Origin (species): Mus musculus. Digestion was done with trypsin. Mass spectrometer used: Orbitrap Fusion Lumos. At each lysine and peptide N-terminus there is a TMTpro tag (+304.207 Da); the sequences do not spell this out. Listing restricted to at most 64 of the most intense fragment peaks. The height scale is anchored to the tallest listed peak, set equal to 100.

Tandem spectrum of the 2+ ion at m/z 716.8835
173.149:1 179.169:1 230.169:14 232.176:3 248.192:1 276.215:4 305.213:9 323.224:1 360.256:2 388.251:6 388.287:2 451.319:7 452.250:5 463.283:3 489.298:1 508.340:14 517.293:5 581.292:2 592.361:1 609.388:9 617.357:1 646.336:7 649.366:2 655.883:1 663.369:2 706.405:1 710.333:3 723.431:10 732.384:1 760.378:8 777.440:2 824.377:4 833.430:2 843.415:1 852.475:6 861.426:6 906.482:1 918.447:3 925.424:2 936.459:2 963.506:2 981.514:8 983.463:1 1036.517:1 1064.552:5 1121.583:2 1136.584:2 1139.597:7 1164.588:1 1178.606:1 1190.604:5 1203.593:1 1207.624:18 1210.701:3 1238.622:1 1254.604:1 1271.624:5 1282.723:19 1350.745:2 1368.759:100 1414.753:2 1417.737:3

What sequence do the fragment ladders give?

Precursor neutral mass is 1431.752 Da (m/z 716.8835, charge state 2+).

y ladder (C-terminus first), start = water + proton (19.018):
y1 451.319: +432.301 = K(+304.21)
y2 508.340: +57.021 = G
y3 609.388: +101.048 = T
y4 723.431: +114.043 = N
y5 852.475: +129.044 = E
y6 981.514: +129.039 = E
MH+ - last y ion: 451.25 = M(+15.99) with the terminal +304.21

b series from the N-terminal end, starting value H+ (1.007):
b1 452.250: +451.243 = M(+15.99) with the terminal +304.21
b2 581.292: +129.042 = E
b3 710.333: +129.041 = E
b4 824.377: +114.044 = N
b5 925.424: +101.047 = T
(MH+ - H2O) less the final b ion: 489.33 = a gap that fits G + K(+304.21) (order open)

Answer: the peptide is M(ox)EENTGK, with calculated mass 1431.752 Da.

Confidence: confident
Fragment ions: y1 at 451.32; y2 at 508.34; y3 at 609.39; y4 at 723.43; y5 at 852.48; y6 at 981.51; b1 at 452.25; b2 at 581.29; b3 at 710.33; b4 at 824.38; b5 at 925.42; y3-NH3 at 592.36; y4-NH3 at 706.41; y6-H2O at 963.51; b2-CH4SO at 517.29; b3-CH4SO at 646.34; b4-CH4SO at 760.38; b5-CH4SO at 861.43; b6-CH4SO at 918.45; tag ion at 305.21